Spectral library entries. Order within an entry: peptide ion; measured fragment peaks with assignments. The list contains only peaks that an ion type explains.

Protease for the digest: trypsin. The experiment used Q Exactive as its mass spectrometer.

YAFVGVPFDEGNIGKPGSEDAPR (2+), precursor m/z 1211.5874
Mz 175.120 Int 2 <y1>, Mz 219.150 Int 2 <int(FV-CO)>,
Mz 235.109 Int 8 <b2>, Mz 247.145 Int 3 <int(FV)>,
Mz 272.172 Int 4 <y2>, Mz 304.166 Int 3 <int(FVG)>,
Mz 343.210 Int 21 <y3>, Mz 360.156 Int 3 <int(PFD)>,
Mz 375.201 Int 5 <int(AFVG)>, Mz 382.178 Int 16 <b3>,
Mz 453.251 Int 4 <a4>, Mz 458.239 Int 3 <y4>,
Mz 481.247 Int 3 <b4>, Mz 489.199 Int 3 <int(PFDE)>,
Mz 510.273 Int 11 <a5>, Mz 538.268 Int 23 <b5>,
Mz 609.342 Int 11 <a6>, Mz 637.337 Int 12 <b6>,
Mz 660.264 Int 4 <int(PFDEGN)>, Mz 713.853 Int 2 <y14 2+>,
Mz 828.387 Int 51 <y8>, Mz 884.916 Int 2 <y17-NH3 2+>,
Mz 893.428 Int 44 <y17 2+>, Mz 942.964 Int 3 <y18 2+>,
Mz 943.467 Int 4 <y18 2+ 13C>, Mz 956.482 Int 3 <y9>,
Mz 971.473 Int 7 <y19 2+>, Mz 1013.503 Int 17 <y10>,
Mz 1021.002 Int 5 <y20 2+>, Mz 1094.543 Int 4 <y21 2+>,
Mz 1126.588 Int 5 <y11>, Mz 1202.588 Int 2 <p-H2O 2+>,
Mz 1203.084 Int 3 <p-NH3 2+>, Mz 1297.655 Int 10 <y13>,
Mz 1409.692 Int 3 <b13>, Mz 1426.699 Int 14 <y14>,
Mz 1541.735 Int 5 <y15>, Mz 1767.833 Int 4 <y17-H2O>,
Mz 1768.831 Int 7 <y17-NH3>, Mz 1785.848 Int 100 <y17>,
Mz 1884.926 Int 2 <y18>, Mz 1941.947 Int 12 <y19>,
Mz 2079.985 Int 4 <b20>
Probability: 0.99

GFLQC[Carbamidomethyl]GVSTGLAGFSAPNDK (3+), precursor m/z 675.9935
Mz 143.118 Int 3 <int(GL-CO)>, Mz 147.113 Int 9 <y1>,
Mz 171.114 Int 2 <int(GL)>, Mz 177.103 Int 27 <a2>,
Mz 205.099 Int 22 <b2>, Mz 207.113 Int 4 <int(FS-CO)>,
Mz 212.104 Int 3 <int(PN)>, Mz 235.109 Int 3 <int(FS)>,
Mz 242.151 Int 13 <int(LQ)>, Mz 262.141 Int 5 <y2>,
Mz 317.130 Int 10 <int(C[Carbamidomethyl]GV)>, Mz 318.183 Int 14 <b3>,
Mz 327.131 Int 17 <int(PND)>, Mz 376.182 Int 4 <y3>,
Mz 409.202 Int 3 <y8-H2O 2+>, Mz 455.228 Int 13 <y4-H2O>,
Mz 456.211 Int 5 <y4-NH3>, Mz 473.237 Int 100 <y4>,
Mz 544.277 Int 31 <y5>, Mz 631.306 Int 59 <y6>,
Mz 663.294 Int 3 <b6>, Mz 762.369 Int 11 <b7>,
Mz 778.374 Int 23 <y7>, Mz 835.398 Int 85 <y8>,
Mz 906.433 Int 45 <y9>, Mz 989.458 Int 10 <b10-H2O>,
Mz 990.445 Int 4 <b10-NH3>, Mz 1007.467 Int 15 <b10>,
Mz 1019.523 Int 4 <y10>, Mz 1076.546 Int 5 <y11>,
Mz 1120.548 Int 5 <b11>
Probability: 0.99

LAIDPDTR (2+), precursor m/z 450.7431
Mz 70.066 Int 2 <Imm-P>, Mz 86.097 Int 100 <Imm-L/I>,
Mz 157.134 Int 38 <a2>, Mz 175.120 Int 4 <y1>,
Mz 185.129 Int 31 <b2>, Mz 201.124 Int 5 <int(ID-CO)>,
Mz 213.088 Int 1 <int(DP)>, Mz 229.119 Int 7 <int(ID)>,
Mz 244.628 Int 11 <y4 2+>, Mz 276.167 Int 46 <y2>,
Mz 300.157 Int 2 <int(AID)>, Mz 391.196 Int 1 <y3>,
Mz 413.240 Int 2 <b4>, Mz 471.222 Int 2 <y4-NH3>,
Mz 488.248 Int 59 <y4>, Mz 603.275 Int 13 <y5>,
Mz 716.360 Int 16 <y6>, Mz 787.398 Int 10 <y7>
Probability: 0.99

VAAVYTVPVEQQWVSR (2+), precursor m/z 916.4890
Mz 136.076 Int 3 <Imm-Y>, Mz 143.119 Int 4 <a2>,
Mz 171.114 Int 8 <b2>, Mz 175.119 Int 3 <y1>,
Mz 197.129 Int 3 <int(VP)>, Mz 242.151 Int 23 <b3>,
Mz 262.152 Int 3 <y2>, Mz 263.140 Int 2 <int(VY)>,
Mz 313.225 Int 8 <a4>, Mz 334.178 Int 2 <int(AVY)>,
Mz 341.220 Int 10 <b4>, Mz 346.179 Int 5 <int(VYT-H2O)>,
Mz 364.189 Int 2 <int(VYT)>, Mz 405.216 Int 5 <int(AAVY)>,
Mz 504.286 Int 2 <b5>, Mz 547.305 Int 3 <y4>,
Mz 564.798 Int 3 <y9 2+>, Mz 587.322 Int 13 <b6-H2O>,
Mz 605.335 Int 3 <b6>, Mz 686.387 Int 4 <b7-H2O>,
Mz 803.418 Int 5 <y6>, Mz 932.475 Int 3 <y7>,
Mz 1031.541 Int 1 <y8>, Mz 1111.566 Int 2 <y9-NH3>,
Mz 1128.587 Int 100 <y9>, Mz 1227.657 Int 10 <y10>,
Mz 1328.703 Int 15 <y11>, Mz 1491.767 Int 14 <y12>
Probability: 0.99